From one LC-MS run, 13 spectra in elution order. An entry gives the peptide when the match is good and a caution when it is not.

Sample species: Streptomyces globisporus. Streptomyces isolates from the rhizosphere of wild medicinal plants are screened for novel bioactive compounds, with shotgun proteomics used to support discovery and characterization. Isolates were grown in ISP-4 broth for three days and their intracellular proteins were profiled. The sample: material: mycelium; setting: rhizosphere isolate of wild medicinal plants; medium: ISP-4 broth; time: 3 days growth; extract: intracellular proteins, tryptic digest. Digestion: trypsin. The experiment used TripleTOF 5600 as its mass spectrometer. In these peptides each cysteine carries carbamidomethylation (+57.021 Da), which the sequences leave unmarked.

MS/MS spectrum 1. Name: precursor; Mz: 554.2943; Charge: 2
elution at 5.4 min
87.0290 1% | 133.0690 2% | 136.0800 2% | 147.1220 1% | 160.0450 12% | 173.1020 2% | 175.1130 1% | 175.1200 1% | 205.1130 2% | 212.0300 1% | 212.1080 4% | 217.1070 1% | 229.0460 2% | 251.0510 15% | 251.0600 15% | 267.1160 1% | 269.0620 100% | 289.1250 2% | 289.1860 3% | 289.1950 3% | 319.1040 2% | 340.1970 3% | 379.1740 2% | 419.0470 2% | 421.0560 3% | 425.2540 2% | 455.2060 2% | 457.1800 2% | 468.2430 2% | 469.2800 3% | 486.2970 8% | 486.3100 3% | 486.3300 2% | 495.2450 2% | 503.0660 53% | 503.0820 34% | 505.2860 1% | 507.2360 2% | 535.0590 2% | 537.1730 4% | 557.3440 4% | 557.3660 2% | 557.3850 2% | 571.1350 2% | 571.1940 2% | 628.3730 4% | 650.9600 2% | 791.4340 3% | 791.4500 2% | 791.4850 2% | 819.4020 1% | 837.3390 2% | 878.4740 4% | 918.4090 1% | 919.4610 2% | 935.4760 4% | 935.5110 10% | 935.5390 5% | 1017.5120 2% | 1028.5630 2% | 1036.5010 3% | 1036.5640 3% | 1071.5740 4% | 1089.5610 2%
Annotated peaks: 468.2430 -> y9(2+), 469.2800 -> y4-17, 486.2970 -> y4, 557.3440 -> y5, 628.3730 -> y6, 791.4340 -> y7, 878.4740 -> y8, 935.5110 -> y9
Best candidate: ATGSYAAPNKK (0.90)
Explained intensity: 10%

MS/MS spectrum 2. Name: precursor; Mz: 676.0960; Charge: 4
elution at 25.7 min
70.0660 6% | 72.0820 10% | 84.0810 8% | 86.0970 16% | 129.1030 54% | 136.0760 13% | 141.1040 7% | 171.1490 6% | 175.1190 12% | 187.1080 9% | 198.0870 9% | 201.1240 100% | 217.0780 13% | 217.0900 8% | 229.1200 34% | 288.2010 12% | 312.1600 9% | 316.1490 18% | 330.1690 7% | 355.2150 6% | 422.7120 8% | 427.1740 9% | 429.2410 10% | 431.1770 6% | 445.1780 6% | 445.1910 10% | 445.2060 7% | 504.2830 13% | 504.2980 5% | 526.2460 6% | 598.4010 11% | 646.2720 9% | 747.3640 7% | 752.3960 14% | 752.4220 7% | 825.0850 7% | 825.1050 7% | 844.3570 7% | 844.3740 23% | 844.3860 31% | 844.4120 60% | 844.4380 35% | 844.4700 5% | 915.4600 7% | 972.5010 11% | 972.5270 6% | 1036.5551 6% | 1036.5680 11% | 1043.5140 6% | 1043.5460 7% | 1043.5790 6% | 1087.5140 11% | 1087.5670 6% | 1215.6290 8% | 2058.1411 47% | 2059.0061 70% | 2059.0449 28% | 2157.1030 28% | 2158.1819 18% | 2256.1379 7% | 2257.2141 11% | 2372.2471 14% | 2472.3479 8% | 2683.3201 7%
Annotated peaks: 70.0660 -> immonium P, 72.0820 -> immonium V, 84.0810 -> immonium K-17, 86.0970 -> immonium L/I, 136.0760 -> immonium Y, 175.1190 -> y1, 201.1240 -> a2, 229.1200 -> b2, 288.2010 -> y2, 312.1600 -> b3-18, 316.1490 -> int TDV, 330.1690 -> b3, 422.7120 -> y7(2+), 427.1740 -> b4-18, 445.1910 -> b4, 504.2830 -> y4, 526.2460 -> b5-18, 747.3640 -> y6, 825.0850 -> y22(3+), 844.4120 -> y7, 972.5010 -> y8, 1043.5460 -> y9, 2059.0449 -> y18, 2257.2141 -> y20, 2372.2471 -> y21
Best candidate: DLTDVVPTRPATQYTAKPQDESIR (0.90)
Explained intensity: 44%

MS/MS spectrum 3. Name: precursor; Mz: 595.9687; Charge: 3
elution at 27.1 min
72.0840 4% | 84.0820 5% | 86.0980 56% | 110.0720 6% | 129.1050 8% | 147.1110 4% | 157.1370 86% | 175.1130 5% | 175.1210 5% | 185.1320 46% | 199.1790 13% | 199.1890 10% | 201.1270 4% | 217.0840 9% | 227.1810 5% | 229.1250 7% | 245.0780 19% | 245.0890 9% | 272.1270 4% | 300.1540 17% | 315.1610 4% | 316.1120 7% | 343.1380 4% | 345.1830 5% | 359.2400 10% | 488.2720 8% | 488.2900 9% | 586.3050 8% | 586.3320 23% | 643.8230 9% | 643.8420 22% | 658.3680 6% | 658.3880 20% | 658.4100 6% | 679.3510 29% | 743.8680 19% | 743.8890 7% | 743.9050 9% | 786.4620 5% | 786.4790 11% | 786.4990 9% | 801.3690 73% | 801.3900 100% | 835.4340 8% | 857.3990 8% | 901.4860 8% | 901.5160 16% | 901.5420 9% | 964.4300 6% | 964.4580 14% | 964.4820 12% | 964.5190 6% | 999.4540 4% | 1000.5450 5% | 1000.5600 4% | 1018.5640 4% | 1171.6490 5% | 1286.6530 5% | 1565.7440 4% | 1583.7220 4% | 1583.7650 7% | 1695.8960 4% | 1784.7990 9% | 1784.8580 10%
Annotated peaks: 84.0820 -> immonium K-17, 86.0980 -> immonium L/I, 175.1210 -> y1, 185.1320 -> b2, 217.0840 -> int DE-28, 245.0780 -> int DE, 300.1540 -> b3, 316.1120 -> int DEA, 359.2400 -> y3, 488.2900 -> y4, 586.3320 -> y11(2+), 643.8420 -> y12(2+), 658.3880 -> y6, 679.3510 -> y13(2+), 743.8680 -> y14(2+), 786.4790 -> y7, 801.3900 -> y15(2+), 901.5160 -> y8, 1000.5600 -> y9, 1171.6490 -> y11, 1286.6530 -> y12, 1583.7650 -> y15-18
Best candidate: ALDEADGNVDKAVEALR (0.99)
Explained intensity: 51%; Protein: Elongation factor Ts (tsf, A0ABM9GP53)

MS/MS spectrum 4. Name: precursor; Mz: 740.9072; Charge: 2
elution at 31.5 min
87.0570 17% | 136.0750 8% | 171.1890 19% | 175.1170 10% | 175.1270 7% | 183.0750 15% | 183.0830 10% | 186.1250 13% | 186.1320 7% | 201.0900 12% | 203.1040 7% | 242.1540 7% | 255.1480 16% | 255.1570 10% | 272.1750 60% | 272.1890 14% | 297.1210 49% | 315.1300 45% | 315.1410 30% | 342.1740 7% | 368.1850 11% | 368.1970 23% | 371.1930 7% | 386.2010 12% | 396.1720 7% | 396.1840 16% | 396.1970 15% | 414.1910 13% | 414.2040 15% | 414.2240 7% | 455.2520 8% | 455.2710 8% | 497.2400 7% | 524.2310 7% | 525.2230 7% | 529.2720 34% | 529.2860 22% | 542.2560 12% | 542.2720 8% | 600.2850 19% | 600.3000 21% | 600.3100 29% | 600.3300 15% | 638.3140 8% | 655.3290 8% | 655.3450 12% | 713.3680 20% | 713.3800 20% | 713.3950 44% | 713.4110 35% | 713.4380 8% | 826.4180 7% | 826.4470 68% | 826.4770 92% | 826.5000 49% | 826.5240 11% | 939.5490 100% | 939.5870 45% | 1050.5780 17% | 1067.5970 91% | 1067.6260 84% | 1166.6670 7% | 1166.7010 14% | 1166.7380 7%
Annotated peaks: 175.1170 -> y1, 183.0750 -> b2-18, 201.0900 -> b2, 255.1480 -> y2-17, 272.1750 -> y2, 297.1210 -> b3-18, 315.1300 -> b3, 386.2010 -> a4, 396.1840 -> b4-18, 414.2040 -> b4, 525.2230 -> b5-17, 529.2720 -> y5, 542.2560 -> b5, 600.3100 -> y6, 638.3140 -> b6-17, 655.3450 -> b6, 713.3950 -> y7, 826.4770 -> y8, 939.5490 -> y9, 1050.5780 -> y10-17, 1067.6260 -> y10, 1166.7010 -> y11
Best candidate: EANVQIILAGAEPR (0.99)
Explained intensity: 49%; Protein: Coenzyme F390 synthase-like protein (Q8GMG7)

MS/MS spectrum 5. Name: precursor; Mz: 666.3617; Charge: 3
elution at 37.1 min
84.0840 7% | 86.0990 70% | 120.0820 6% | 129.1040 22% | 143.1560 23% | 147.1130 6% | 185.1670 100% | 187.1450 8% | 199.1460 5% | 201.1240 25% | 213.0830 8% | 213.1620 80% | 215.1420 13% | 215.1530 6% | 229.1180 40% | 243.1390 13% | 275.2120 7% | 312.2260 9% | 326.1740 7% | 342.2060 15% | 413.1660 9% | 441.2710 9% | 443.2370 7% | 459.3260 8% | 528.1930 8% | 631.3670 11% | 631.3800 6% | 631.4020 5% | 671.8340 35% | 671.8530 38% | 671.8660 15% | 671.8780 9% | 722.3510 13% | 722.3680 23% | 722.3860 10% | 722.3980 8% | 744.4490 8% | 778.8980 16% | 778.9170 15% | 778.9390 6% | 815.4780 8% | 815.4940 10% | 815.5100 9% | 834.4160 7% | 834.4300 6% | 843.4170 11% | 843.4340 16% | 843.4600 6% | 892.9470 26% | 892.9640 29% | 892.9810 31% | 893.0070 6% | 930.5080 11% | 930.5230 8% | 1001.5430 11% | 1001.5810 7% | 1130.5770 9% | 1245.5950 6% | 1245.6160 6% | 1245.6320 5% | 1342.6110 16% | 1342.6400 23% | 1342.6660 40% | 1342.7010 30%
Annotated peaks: 86.0990 -> immonium L/I, 129.1040 -> y1-18, 147.1130 -> y1, 185.1670 -> a2, 199.1460 -> int VV, 201.1240 -> int VE-28, 213.1620 -> b2, 229.1180 -> int VE, 275.2120 -> y2, 312.2260 -> b3, 413.1660 -> int PDEA, 441.2710 -> b4, 459.3260 -> y4, 528.1930 -> int PDEAD, 631.3800 -> y6, 671.8530 -> y13(2+), 722.3680 -> y14(2+), 744.4490 -> y7, 778.9170 -> y15(2+), 815.4940 -> y8, 834.4300 -> y16-18(2+), 843.4340 -> y16(2+), 892.9640 -> y17(2+), 930.5230 -> y9, 1001.5810 -> y10, 1245.6320 -> y12, 1342.7010 -> y13
Best candidate: LVVELTPDEADALGDALKK (0.99)
Explained intensity: 56%; Protein: DUF3117 domain-containing protein (D3105_24550, A0A2U8NLD4)

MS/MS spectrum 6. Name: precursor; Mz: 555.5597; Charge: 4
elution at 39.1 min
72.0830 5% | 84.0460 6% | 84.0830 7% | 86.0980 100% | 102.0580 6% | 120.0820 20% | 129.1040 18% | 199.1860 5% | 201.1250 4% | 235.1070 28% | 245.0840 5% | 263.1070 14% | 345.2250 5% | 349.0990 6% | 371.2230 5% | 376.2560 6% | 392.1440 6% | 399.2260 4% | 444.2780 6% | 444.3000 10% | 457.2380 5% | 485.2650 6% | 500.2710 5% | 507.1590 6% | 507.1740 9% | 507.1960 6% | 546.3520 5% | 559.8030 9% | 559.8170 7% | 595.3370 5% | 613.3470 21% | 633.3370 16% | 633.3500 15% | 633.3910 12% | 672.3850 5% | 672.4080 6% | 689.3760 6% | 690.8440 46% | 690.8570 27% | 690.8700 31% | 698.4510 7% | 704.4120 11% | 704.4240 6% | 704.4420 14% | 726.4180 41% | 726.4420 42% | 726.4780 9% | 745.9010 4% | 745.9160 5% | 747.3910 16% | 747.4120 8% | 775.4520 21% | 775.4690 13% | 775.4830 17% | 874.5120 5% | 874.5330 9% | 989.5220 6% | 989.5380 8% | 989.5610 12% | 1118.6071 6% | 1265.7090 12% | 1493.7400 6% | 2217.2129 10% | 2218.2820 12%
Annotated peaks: 72.0830 -> immonium V, 86.0980 -> immonium L/I, 120.0820 -> immonium F, 371.2230 -> b3, 376.2560 -> y3, 392.1440 -> int DFE, 500.2710 -> int KELE, 507.1740 -> int DFED, 546.3520 -> y5, 559.8030 -> y11(2+), 595.3370 -> b5-18, 613.3470 -> b5, 633.3370 -> y12(2+), 633.3910 -> y6, 690.8570 -> y13(2+), 704.4240 -> y7, 726.4420 -> b6, 747.3910 -> y14(2+), 775.4690 -> y8, 874.5330 -> y9, 989.5220 -> y18(2+), 989.5610 -> y10, 1118.6071 -> y11
Best candidate: LKELELIDFEDVAASGLTKK (0.99)
Explained intensity: 44%; Protein: Small ribosomal subunit protein uS2 (rpsB, A0ABN8UUG4)

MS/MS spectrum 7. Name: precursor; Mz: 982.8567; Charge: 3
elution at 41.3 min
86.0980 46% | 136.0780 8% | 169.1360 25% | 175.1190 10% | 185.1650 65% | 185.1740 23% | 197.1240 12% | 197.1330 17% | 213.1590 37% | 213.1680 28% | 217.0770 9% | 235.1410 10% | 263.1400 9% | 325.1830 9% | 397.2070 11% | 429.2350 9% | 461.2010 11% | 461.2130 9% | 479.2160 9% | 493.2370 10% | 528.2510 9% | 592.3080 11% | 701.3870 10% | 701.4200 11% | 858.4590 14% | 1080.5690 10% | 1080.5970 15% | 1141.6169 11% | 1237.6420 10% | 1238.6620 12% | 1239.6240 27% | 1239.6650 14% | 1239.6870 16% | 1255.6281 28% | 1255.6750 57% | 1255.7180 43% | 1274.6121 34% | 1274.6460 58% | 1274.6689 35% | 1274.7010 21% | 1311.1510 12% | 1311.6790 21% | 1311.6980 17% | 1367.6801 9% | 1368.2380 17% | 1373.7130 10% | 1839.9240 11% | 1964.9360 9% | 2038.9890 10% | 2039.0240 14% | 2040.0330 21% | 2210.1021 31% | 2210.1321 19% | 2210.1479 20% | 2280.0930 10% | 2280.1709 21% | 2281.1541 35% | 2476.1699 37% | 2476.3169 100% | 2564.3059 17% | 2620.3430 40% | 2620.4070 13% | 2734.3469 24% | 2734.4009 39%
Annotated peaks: 86.0980 -> immonium L/I, 175.1190 -> y1, 185.1650 -> a2, 213.1590 -> b2, 325.1830 -> int PVAG, 397.2070 -> int PAID, 1080.5690 -> y9-17, 1237.6420 -> y11-18, 1238.6620 -> y11-17, 1239.6650 -> y11-17+i, 1255.6750 -> y11, 1839.9240 -> y16, 2040.0330 -> y18, 2210.1479 -> y20, 2281.1541 -> y21, 2564.3059 -> y24, 2734.4009 -> y26
Best candidate: VILGSPVAGIAENEIIDGTPAIDEIQRR (0.90)
Explained intensity: 31%

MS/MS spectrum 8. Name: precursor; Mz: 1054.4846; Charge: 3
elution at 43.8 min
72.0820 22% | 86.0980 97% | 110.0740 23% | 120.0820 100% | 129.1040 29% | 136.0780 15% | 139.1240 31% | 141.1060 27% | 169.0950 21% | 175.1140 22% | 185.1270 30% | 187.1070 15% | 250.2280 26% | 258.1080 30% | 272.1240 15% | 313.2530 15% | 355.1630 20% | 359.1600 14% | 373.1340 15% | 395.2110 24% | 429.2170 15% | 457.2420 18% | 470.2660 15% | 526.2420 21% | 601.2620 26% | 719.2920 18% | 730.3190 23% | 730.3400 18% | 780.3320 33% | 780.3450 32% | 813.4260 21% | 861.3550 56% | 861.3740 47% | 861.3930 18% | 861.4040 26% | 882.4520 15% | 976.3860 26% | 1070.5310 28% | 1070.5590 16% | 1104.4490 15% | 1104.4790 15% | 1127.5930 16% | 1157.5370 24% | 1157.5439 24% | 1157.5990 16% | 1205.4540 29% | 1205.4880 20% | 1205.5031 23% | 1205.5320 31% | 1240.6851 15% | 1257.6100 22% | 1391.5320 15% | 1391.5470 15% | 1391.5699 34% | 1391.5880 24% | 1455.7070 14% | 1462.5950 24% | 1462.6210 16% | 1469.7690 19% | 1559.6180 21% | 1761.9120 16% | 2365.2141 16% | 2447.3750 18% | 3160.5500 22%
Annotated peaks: 72.0820 -> immonium V, 86.0980 -> immonium L/I, 120.0820 -> immonium F, 136.0780 -> immonium Y, 258.1080 -> int DAA, 395.2110 -> y3, 526.2420 -> y4, 730.3400 -> y6, 780.3320 -> y14(2+), 813.4260 -> b7, 861.3740 -> y7, 976.3860 -> y8, 1070.5310 -> b10, 1104.4490 -> y9, 1205.5031 -> y10, 1391.5699 -> y12, 1455.7070 -> b15, 1462.6210 -> y13
Best candidate: EKVDEIVDAALASGGFPAGETQDMGFMYGR (0.90)
Explained intensity: 37%; Protein: Glyoxalase/Bleomycin resistance-like N-terminal domain-containing protein (SGL43_01761, A0ABM9GTW0)

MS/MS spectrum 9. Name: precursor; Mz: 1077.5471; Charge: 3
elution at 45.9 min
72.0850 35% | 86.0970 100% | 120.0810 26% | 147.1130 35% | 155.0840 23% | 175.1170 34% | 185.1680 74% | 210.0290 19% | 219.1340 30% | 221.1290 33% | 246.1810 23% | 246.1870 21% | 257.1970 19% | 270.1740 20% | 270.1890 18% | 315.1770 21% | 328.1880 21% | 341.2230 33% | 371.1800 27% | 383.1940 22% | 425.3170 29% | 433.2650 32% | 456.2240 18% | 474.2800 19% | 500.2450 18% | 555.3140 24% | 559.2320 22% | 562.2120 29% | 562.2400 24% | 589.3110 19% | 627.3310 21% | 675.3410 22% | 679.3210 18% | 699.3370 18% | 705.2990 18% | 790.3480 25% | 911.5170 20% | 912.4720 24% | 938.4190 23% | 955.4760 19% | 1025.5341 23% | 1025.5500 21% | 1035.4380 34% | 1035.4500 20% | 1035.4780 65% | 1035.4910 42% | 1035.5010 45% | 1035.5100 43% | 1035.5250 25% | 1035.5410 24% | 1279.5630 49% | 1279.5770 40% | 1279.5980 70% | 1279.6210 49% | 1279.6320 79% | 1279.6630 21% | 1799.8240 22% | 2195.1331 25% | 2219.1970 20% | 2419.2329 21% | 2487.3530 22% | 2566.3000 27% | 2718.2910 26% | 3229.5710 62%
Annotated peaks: 86.0970 -> immonium L/I, 120.0810 -> immonium F, 147.1130 -> y1, 246.1810 -> y2, 328.1880 -> int VVE, 555.3140 -> b6, 562.2120 -> int PGEYD, 1035.5010 -> y9, 1279.6210 -> y11
Best candidate: VIGADVNEKVVELVNAATEPFPGEYDLDVK (0.90)
Explained intensity: 18%; Protein: UDP-N-acetyl-D-mannosaminuronic acid dehydrogenase (SGL43_01647, A0ABM9GTB3)

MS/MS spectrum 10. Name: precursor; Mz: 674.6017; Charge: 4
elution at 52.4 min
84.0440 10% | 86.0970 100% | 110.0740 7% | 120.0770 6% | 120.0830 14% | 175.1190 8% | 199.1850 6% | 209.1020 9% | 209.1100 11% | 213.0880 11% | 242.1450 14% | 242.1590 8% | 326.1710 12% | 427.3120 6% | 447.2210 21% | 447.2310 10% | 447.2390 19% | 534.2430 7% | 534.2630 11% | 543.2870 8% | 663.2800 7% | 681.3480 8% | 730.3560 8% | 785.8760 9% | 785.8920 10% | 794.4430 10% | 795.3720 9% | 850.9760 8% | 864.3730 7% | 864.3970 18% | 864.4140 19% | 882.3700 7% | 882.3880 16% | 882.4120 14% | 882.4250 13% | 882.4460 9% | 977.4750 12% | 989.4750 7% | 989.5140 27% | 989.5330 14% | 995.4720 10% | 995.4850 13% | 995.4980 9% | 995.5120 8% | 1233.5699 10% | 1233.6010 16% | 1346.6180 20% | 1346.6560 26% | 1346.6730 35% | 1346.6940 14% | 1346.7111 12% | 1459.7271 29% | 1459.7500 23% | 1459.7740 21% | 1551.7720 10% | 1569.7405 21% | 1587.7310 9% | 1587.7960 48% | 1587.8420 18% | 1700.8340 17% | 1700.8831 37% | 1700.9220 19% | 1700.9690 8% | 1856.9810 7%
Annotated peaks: 84.0440 -> immonium E-18, 86.0970 -> immonium L/I, 110.0740 -> immonium H, 120.0830 -> immonium F, 175.1190 -> y1, 209.1020 -> b2, 213.0880 -> int PD, 326.1710 -> int PDI, 447.2310 -> y4, 534.2630 -> b5, 681.3480 -> b6, 785.8920 -> y14-17(2+), 795.3720 -> b7, 864.3970 -> b8-18, 882.4120 -> b8, 882.4460 -> b16(2+), 977.4750 -> b9-18, 989.5140 -> y9, 995.4980 -> b9, 1233.5699 -> y11, 1346.6730 -> y12, 1459.7500 -> y13, 1587.7960 -> y14, 1700.8831 -> y15
Best candidate: AHPDIFNSLLQILEDGRLTDSQGR (0.99)
Explained intensity: 48%

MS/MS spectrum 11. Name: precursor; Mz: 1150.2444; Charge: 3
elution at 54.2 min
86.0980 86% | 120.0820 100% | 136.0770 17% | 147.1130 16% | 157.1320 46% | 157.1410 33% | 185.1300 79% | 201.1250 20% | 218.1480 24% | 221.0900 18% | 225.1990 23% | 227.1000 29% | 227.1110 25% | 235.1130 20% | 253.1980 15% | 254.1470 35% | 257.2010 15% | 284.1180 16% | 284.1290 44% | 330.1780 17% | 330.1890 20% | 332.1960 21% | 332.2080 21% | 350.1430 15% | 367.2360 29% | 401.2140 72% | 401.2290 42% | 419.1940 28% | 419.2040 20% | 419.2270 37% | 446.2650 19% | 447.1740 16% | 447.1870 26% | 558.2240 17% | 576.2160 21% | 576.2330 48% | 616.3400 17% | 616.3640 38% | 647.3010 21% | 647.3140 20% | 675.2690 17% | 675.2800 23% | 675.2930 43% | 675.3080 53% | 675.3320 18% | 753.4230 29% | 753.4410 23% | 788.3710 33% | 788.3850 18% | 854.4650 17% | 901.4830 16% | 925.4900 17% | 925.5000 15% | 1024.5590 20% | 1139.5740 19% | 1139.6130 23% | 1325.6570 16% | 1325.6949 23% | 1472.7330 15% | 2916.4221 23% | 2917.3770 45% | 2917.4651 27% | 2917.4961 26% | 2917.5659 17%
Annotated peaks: 86.0980 -> immonium L/I, 120.0820 -> immonium F, 136.0770 -> immonium Y, 147.1130 -> y1, 157.1320 -> a2, 185.1300 -> b2, 201.1250 -> y2-17, 218.1480 -> y2, 221.0900 -> int GY, 227.1000 -> int PE, 332.1960 -> b3, 401.2140 -> b4-18, 419.2270 -> b4, 446.2650 -> y4, 447.1870 -> int PEGY, 616.3640 -> y6, 675.2930 -> int PEGYEV, 753.4230 -> y7, 854.4650 -> y8, 925.5000 -> y9, 1024.5590 -> y10, 1139.6130 -> y11, 1325.6949 -> y12, 1472.7330 -> y13, 2917.4651 -> y28
Best candidate: ALFSLPEGYEVILGNGGSTAFWDVATHGLIDAK (0.90)
Explained intensity: 48%; Protein: Phosphoserine aminotransferase (serC, A0ABM9GQJ6)

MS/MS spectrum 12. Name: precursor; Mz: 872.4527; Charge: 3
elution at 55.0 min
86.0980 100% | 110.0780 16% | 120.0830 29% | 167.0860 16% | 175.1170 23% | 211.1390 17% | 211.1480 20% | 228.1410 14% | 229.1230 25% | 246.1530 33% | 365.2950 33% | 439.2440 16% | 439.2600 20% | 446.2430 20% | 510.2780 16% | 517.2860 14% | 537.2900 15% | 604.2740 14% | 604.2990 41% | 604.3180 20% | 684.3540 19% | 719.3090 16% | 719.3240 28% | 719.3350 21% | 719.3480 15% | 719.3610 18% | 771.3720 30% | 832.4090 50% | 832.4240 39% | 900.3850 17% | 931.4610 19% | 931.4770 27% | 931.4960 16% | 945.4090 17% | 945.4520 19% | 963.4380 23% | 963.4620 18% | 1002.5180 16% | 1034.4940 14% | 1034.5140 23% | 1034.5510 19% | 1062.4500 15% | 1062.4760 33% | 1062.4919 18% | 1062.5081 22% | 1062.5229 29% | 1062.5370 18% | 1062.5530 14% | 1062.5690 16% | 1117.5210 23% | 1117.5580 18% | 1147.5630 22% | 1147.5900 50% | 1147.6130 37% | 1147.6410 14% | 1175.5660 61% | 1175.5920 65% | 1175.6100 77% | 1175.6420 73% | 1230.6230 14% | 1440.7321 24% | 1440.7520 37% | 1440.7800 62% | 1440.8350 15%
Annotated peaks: 86.0980 -> immonium L/I, 120.0830 -> immonium F, 175.1170 -> y1, 246.1530 -> y2, 446.2430 -> y4, 604.2990 -> y6, 719.3350 -> y7, 832.4090 -> y8, 931.4770 -> y9, 945.4520 -> b9-18, 963.4620 -> b9, 1002.5180 -> y10, 1062.5229 -> b10, 1117.5580 -> y11, 1147.5900 -> y23-18(2+), 1147.6130 -> a11, 1175.6100 -> b11, 1230.6230 -> y12, 1440.7800 -> y14
Best candidate: RFSLEGGESVIPLLDAVIDSAAEAR (0.50); else RFSLEGGESVIPLLDAVLDSAAEAR (0.50)

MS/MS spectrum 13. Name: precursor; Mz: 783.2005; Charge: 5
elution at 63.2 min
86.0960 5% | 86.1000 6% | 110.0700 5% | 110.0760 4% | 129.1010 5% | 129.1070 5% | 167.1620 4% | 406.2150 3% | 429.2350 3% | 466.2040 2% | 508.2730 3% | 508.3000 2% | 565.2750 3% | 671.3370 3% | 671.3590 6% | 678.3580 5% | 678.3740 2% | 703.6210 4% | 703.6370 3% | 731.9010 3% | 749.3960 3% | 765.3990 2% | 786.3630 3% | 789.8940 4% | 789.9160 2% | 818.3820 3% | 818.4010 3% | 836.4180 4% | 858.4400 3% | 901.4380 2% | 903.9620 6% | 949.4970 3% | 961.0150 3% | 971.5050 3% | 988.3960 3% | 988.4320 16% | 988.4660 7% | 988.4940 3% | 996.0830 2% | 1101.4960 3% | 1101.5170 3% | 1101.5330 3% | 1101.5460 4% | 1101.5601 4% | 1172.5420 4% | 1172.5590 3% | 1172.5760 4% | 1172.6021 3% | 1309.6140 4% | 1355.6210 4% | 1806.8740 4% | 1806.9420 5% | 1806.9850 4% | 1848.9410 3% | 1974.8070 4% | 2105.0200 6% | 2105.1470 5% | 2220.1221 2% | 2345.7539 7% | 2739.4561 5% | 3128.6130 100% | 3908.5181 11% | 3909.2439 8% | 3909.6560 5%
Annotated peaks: 86.0960 -> immonium L/I, 110.0700 -> immonium H, 466.2040 -> b5, 565.2750 -> b6, 671.3590 -> y5, 678.3580 -> b7, 765.3990 -> b8, 786.3630 -> y6, 789.9160 -> b16(2+), 818.4010 -> b9-18, 836.4180 -> b9, 903.9620 -> b18(2+), 949.4970 -> b10, 988.4320 -> y8, 988.4940 -> y26(3+), 1101.5170 -> y9, 1172.5590 -> y10, 1309.6140 -> y11, 1806.9420 -> b18
Best candidate: AAAHDVLSALGKSDELLDIALKLEEHALSDDYFVSR (0.90)
Explained intensity: 24%